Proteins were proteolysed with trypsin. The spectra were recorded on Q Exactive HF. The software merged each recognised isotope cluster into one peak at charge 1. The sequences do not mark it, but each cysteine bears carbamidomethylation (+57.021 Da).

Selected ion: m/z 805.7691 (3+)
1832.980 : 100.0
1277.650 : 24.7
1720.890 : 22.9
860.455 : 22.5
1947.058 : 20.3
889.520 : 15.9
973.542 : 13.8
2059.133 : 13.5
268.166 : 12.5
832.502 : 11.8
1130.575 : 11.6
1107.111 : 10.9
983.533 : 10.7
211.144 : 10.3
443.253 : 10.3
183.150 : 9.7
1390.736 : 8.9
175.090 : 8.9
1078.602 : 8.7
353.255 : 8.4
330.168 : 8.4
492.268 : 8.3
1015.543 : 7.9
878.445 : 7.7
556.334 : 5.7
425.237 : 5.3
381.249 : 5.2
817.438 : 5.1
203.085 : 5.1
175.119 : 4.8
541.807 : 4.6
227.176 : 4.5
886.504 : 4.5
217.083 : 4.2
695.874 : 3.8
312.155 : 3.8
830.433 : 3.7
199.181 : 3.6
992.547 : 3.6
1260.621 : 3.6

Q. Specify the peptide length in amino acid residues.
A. It contains 21 residues.

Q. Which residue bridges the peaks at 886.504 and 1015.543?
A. The match is glutamate (E): gap 129.039, residue mass 129.043.

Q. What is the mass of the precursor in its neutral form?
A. The m/z less the proton mass (1.00728), all multiplied by 3, is 2414.285 Da.

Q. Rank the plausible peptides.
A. AMGPLILSELLFDENIRDQIK
Estimated confidence: firm, 99%

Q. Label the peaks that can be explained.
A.
a2: 175.090
internal-PL-CO: 183.150
internal-LI-CO: 199.181
b2: 203.085
internal-PL: 211.144
internal-SE: 217.083
internal-LI: 227.176
internal-GPL: 268.166
internal-LSE-H2O: 312.155
internal-LSE: 330.168
internal-GPLI: 381.249
internal-ILSE: 443.253
y11(2+): 695.874
y14(2+): 860.455
y7: 886.504
y16(2+): 973.542
y8: 1015.543
y18(2+): 1078.602
y19(2+): 1107.111
y9: 1130.575
y10-NH3: 1260.621
y10: 1277.650
y11: 1390.736
y15: 1832.980
y17: 2059.133

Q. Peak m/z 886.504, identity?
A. That's y7 at m/z 886.504, in other words the last 7 residues (NIRDQIK), charge 1+.

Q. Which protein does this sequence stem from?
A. Eukaryotic translation initiation factor 5 (eif5, Q7ZWA9), residues 267 to 287.

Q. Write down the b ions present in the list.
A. b2.

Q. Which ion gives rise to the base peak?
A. Assignment for m/z 1832.980: y15, i.e. the last 15 residues (LSELLFDENIRDQIK), charge 1+.